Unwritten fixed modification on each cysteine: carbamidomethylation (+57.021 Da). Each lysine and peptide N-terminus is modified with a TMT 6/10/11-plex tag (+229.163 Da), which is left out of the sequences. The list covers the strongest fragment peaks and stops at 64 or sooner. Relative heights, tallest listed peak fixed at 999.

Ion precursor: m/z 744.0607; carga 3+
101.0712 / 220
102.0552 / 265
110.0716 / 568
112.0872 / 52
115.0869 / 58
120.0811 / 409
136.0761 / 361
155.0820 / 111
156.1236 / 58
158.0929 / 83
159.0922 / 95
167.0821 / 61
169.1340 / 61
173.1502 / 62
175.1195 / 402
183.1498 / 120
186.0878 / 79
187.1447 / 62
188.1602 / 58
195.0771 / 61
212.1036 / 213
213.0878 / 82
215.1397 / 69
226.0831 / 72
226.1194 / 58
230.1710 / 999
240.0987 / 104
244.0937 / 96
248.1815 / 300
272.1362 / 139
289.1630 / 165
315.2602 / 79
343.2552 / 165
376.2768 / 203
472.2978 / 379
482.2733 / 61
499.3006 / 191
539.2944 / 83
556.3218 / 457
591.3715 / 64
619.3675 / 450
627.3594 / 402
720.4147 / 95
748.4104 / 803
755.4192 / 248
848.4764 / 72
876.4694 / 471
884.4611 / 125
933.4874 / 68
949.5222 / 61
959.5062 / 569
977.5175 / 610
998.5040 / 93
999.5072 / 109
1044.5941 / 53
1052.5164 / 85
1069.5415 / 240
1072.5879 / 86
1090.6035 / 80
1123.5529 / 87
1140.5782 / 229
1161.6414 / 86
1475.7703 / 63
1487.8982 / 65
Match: IEFEQTLAANEQAGPINR
Estimated probability: 99%
Theoretical neutral mass: 2229.1593 Da; Error: +0.5 ppm; Intensity explained: 79%; Protein: E3 ubiquitin-protein ligase BRE1A (RNF20, Q5VTR2); Position in protein: 457-474; Neutral mass: 2229.160 Da; Residues whose order the peaks leave open: P15-I16
Assignments: 175.1195 = y1 | 289.1630 = y2 | 499.3006 = y4 | 556.3218 = y5 | 627.3594 = y6 | 755.4192 = y7 | 884.4611 = y8 | 998.5040 = y9 | 1069.5415 = y10 | 1140.5782 = y11 | 343.2552 = b1 | 472.2978 = b2 | 619.3675 = b3 | 748.4104 = b4 | 876.4694 = b5 | 977.5175 = b6 | 1090.6035 = b7 | 1161.6414 = b8 | 1475.7703 = b11 | 158.0929 = y1-NH3 | 272.1362 = y2-NH3 | 482.2733 = y4-NH3 | 539.2944 = y5-NH3 | 1052.5164 = y10-NH3 | 1123.5529 = y11-NH3 | 959.5062 = b6-H2O | 1072.5879 = b7-H2O | 315.2602 = a1 | 591.3715 = a3 | 720.4147 = a4 | 848.4764 = a5 | 949.5222 = a6 | 155.0820 = int. GP | 186.0878 = int. AN | 187.1447 = int. TL-CO | 215.1397 = int. TL | 226.0831 = int. NE-H2O | 226.1194 = int. AGP | 244.0937 = int. NE | 101.0712 = imm Q | 102.0552 = imm E | 112.0872 = imm R-NH3 | 120.0811 = imm F | 230.1710 = whole tag | 999.5072 = y9 13C

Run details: The biological source of the sample is Homo sapiens. Proteolysis: trypsin. Mass spectrometer used: Q Exactive HF-X. Processing: isotope clusters collapsed and converted to charge 1; other peaks left as measured.